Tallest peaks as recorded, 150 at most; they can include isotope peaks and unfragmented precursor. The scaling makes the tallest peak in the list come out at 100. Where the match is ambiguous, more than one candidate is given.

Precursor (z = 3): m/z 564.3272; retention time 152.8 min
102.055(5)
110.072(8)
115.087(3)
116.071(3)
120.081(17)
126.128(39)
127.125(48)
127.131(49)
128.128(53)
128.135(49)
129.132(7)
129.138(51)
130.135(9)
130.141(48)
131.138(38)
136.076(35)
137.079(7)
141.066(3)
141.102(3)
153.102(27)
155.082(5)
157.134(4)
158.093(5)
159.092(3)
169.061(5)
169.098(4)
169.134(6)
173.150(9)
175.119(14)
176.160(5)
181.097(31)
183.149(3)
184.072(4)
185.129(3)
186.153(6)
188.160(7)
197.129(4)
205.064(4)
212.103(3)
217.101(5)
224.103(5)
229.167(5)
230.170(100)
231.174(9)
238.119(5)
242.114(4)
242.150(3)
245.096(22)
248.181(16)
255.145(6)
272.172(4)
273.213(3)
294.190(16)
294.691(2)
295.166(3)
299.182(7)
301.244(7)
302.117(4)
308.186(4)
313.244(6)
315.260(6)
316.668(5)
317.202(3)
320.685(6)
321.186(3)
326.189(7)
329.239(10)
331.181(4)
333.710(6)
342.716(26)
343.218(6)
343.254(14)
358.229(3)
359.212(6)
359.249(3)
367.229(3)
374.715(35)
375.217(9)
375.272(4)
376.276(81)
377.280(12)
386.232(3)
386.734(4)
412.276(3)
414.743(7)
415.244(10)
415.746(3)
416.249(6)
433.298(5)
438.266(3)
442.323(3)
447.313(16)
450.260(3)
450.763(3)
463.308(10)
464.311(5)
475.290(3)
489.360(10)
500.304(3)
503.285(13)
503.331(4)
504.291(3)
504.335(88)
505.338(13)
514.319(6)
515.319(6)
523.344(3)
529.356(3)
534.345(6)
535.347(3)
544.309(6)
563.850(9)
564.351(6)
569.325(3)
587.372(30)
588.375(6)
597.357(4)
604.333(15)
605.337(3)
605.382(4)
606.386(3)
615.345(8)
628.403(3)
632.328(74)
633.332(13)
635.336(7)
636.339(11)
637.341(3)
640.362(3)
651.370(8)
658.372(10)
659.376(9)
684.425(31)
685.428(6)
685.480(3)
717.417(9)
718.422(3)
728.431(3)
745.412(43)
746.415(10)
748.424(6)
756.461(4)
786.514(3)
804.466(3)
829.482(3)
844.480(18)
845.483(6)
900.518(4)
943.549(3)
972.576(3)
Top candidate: [+229.1629]-LC[+57.0215]EIVVPM[+15.9949]GAK[+229.1629]
Conf.: 99%
Mods: a TMT 6/10/11-plex tag on the N-terminus, carbamidomethylation on C2, oxidation on M8 and a TMT 6/10/11-plex tag on K11
Calculated mass: 1689.9563 Da
Precursor mass error: +2.0 ppm
Intensity explained: 65%
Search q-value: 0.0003
Interpreted peaks:
immonium E	102.06
reporter	126.13
reporter	127.13
reporter	127.13
reporter	128.13
reporter	128.14
reporter	129.13
reporter	129.14
reporter	130.14
reporter	130.14
reporter	131.14
intact tag	230.17
intact tag+i	231.17
y4-64^2	294.19
y4-64^2+i	294.69
int(PM[+15.9949]G)	302.12
a1	315.26
y4^2	326.19
y5-64^2	342.72
y5-64^2+i	343.22
b1	343.25
y1-17	359.25
y5^2	374.72
y5^2+i	375.22
y1	376.28
y1+i	377.28
y2	447.31
a2	475.29
b2	503.29
b2+i	504.29
y3	504.34
y3+i	505.34
y4-64	587.37
y4-64+i	588.38
a3	604.33
a3+i	605.34
b3	632.33
b3+i	633.33
y4	651.37
y5-64	684.43
y5-64+i	685.43
a4	717.42
a4+i	718.42
b4	745.41
b4+i	746.42
y5	748.42
b5	844.48
b5+i	845.48
b6	943.55
Likely interfering peptide: [+229.1629]-QAASALGALAAASK[+229.1629], charge 3, m/z 563.34; its peaks: y2 463.31, b3 500.30, y3 534.35, y4 605.38, b5 658.37

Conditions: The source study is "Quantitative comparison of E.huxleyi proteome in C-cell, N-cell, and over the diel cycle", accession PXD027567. The sample analysed here came from Emiliania huxleyi. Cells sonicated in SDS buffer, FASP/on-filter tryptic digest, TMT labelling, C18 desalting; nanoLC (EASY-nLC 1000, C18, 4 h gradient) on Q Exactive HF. Proteins were subjected to digestion with trypsin. The spectra come from Q Exactive HF, and fragmentation was by HCD.